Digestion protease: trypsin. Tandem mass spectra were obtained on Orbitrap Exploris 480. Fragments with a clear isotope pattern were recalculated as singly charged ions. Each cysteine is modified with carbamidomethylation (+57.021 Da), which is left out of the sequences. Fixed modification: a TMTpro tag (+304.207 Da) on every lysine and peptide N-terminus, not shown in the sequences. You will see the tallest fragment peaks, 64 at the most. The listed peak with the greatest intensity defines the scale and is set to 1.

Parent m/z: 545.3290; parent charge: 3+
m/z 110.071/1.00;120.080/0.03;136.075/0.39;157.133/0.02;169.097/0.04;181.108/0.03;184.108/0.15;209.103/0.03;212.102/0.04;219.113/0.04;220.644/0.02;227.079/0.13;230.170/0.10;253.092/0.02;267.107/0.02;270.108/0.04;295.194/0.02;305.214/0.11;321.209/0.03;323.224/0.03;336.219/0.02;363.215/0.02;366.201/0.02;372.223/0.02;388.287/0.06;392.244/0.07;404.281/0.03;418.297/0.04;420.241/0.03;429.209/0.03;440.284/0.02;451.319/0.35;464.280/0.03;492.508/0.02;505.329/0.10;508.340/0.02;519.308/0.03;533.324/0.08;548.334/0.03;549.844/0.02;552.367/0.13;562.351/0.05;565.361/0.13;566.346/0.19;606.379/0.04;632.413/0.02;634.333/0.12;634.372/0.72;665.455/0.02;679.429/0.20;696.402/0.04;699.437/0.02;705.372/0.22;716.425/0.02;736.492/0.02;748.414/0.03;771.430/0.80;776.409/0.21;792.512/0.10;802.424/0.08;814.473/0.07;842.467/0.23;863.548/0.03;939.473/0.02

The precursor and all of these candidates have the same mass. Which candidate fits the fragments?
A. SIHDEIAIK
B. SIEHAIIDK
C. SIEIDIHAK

Which one? B, SIEHAIIDK. Count the b and y ions that match: 3 for A, 10 for B and 4 for C.

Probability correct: 99%
Peak assignments: 110.071 (immonium H), 181.108 (int HA-CO), 209.103 (int HA), 267.107 (int EH), 305.214 (tag ion), 392.244 (b1), 451.319 (y1), 505.329 (b2), 548.334 (y2-H2O), 566.346 (y2), 606.379 (a3), 634.372 (b3), 679.429 (y3), 771.430 (b4), 792.512 (y4), 814.473 (a5), 842.467 (b5), 863.548 (y5)